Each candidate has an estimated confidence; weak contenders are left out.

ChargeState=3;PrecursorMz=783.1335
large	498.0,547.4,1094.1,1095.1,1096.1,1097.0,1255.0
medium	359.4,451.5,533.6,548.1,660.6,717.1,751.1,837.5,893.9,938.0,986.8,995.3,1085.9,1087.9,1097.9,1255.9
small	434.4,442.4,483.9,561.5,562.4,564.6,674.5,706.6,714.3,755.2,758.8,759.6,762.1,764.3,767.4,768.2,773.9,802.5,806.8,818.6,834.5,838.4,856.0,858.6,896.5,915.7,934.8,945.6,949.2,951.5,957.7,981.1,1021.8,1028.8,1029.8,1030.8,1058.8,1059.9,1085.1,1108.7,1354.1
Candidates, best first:
1. (tmtpro)-EQK(tmtpro)VPEILQLSDALR [0.99]
Chemical formula: C92[13C]14H181N23[15N]4O31 | Error: +0.8 ppm | Bond coverage: 12 of 14 | Organism: Homo sapiens | Measured neutral mass: 2346.379 Da | Residues whose order the peaks leave open: P5-E6, L14-R15
Fragment ions: 359.4 y_3, 561.5 y_5, 674.5 y_6, 802.5 y_7, 915.7 y_8, 1028.8 y_9, 1255.0 y_11, 1354.1 y_12, 893.9 y_13^2+, 957.7 y_14^2+, 434.4 b_1, 498.0 b_3^2+, 1094.1 b_4, 547.4 b_4^2+, 660.6 b_6^2+, 717.1 b_7^2+, 773.9 b_8^2+, 837.5 b_9^2+, 938.0 b_11^2+, 995.3 b_12^2+, 1030.8 b_13^2+, 1029.8 y_9 isotope, 1095.1 b_4 isotope, 1255.9 y_11 isotope

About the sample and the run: The sample comes from Homo sapiens. The study maps protein targets of stereochemically defined, alkyne-tagged tryptoline acrylamide electrophiles (stereoprobes) in human cancer cells. It combines protein-directed and cysteine-directed activity-based protein profiling of compound-treated cells. Each run appears to combine several compound treatments in one multiplexed sample. Conditions of this sample: strain: Ramos; material: cells. Protease: trypsin. Fragmentation mode: CID. Fragment m/z values are accurate only to about 0.5.